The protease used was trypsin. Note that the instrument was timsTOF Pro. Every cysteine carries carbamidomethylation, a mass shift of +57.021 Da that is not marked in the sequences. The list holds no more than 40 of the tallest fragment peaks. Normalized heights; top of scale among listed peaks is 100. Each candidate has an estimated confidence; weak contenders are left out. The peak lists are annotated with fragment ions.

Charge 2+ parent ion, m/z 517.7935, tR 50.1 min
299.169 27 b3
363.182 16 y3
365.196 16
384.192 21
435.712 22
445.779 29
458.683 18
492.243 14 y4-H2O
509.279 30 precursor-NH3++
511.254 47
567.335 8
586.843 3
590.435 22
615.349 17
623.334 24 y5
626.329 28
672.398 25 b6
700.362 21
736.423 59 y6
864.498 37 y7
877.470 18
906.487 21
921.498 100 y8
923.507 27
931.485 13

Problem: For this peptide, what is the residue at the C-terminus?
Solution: The residue is lysine (K).

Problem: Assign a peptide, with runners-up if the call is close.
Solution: LGQLIFTDK
Confidence: 99%
Runners-up: none close